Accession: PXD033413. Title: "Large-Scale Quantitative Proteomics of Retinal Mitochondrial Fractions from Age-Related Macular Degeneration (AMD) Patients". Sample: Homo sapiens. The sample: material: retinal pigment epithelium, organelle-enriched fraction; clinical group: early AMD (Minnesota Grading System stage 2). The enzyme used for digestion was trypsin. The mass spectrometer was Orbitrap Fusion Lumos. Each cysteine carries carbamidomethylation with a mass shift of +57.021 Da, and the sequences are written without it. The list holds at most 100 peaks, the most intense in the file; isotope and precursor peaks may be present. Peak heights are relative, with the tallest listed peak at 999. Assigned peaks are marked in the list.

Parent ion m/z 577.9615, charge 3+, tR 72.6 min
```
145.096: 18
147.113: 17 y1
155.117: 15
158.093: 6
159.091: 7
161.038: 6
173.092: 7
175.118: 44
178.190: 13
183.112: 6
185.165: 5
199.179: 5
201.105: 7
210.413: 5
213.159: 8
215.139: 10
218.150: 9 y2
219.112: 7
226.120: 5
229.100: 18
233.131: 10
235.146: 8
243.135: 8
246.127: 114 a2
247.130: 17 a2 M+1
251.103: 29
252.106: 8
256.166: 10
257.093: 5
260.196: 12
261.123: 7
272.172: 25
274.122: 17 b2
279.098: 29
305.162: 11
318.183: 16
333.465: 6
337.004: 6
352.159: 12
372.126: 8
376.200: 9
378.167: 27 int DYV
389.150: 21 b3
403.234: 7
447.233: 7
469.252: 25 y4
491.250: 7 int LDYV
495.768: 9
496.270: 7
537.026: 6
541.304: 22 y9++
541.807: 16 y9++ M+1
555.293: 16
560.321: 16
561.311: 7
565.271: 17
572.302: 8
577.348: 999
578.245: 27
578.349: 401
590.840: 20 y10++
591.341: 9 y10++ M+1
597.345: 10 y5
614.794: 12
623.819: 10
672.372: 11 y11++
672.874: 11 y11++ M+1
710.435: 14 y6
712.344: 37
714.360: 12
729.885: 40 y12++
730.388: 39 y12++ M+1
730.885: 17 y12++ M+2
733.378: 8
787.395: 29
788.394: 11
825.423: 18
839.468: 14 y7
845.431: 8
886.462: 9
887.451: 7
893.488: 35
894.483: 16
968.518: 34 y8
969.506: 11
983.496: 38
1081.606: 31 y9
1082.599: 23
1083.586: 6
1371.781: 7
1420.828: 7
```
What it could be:
#1 CLDYVLEELKHNAK, 99%
PTMs: only the fixed ones
Chemical formula: C76H122N20O24S
Calculated mass: 1730.8662 Da
Mass error: -2.0 ppm
Share of listed intensity explained: 20%
Backbone bonds with an ion: 11 of 13
Protein match: Proline dehydrogenase 1, mitochondrial (PRODH, O43272)
Organism: Homo sapiens
Measured neutral mass: 1730.863 Da